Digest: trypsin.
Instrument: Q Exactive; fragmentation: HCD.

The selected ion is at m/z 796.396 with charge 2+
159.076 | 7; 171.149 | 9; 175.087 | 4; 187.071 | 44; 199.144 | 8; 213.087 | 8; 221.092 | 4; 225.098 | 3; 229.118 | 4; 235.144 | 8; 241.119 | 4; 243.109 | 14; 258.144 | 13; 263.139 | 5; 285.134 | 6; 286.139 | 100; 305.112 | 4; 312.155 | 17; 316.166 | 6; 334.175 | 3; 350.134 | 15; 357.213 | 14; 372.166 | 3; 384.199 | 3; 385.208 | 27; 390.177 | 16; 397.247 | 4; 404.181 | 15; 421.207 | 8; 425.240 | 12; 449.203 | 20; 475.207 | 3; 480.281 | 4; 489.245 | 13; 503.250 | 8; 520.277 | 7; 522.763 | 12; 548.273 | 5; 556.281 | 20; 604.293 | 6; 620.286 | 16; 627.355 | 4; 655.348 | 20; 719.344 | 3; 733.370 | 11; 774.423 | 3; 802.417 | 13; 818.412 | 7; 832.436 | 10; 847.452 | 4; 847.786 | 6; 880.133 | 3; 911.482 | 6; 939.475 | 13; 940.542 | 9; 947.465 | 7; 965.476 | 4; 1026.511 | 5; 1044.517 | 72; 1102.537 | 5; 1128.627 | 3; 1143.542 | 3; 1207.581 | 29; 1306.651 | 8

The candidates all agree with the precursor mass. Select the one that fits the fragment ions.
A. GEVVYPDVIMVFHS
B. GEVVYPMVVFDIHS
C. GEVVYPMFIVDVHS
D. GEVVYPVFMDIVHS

GEVVYPDVIMVFHS (A).

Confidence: 0.99
Explained peaks:
243.11  y2
390.18  y3
489.25  y4
620.29  y5
733.37  y6
832.44  y7
947.47  y8
1044.52  y9
522.76  y9++
1207.58  y10
604.29  y10++
1306.65  y11
187.07  b2
286.14  b3
385.21  b4
548.27  b5
225.10  y2-H2O
372.17  y3-H2O
1026.51  y9-H2O
159.08  a2
258.14  a3
357.21  a4
520.28  a5
171.15  int. VV-CO
199.14  int. VV
213.09  int. PD
229.12  int. EV
235.14  int. VY-CO
263.14  int. VY
285.13  int. FH
312.16  int. PDV
425.24  int. PDVI
556.28  int. PDVIM
655.35  int. PDVIMV